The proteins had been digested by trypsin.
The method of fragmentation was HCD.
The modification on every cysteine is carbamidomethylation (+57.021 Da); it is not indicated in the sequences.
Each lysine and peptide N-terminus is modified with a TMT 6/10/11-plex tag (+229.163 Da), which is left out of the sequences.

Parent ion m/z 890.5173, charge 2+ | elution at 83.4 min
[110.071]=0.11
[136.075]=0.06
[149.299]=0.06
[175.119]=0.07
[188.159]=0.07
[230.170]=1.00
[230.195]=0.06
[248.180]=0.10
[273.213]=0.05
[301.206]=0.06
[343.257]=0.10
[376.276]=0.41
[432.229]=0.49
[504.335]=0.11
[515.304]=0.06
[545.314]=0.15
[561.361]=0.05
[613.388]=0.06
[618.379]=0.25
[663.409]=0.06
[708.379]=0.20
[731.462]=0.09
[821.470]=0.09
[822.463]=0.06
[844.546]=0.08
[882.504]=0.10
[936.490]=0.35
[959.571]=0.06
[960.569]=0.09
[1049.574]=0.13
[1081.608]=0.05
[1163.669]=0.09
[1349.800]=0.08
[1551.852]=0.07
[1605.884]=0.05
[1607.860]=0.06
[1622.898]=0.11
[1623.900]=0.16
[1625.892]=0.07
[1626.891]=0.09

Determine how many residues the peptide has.
Number of residues: 11.

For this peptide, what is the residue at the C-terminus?
The residue is lysine (K).

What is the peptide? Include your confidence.
SDLYLDLINQK
Estimated confidence: very high, 99%

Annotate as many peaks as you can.
136.08,immonium Y
230.17,intact tag
376.28,y1
432.23,b2
504.34,y2
545.31,b3
618.38,y3
708.38,b4
731.46,y4
821.47,b5
844.55,y5
936.49,b6
959.57,y6
1049.57,b7

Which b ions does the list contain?
b2, b3, b4, b5, b6 and b7.

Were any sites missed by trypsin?
Count: 0.

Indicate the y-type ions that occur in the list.
y1, y2, y3, y4, y5 and y6.

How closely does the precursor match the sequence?
Calc. m/z 890.5165, error +0.9 ppm.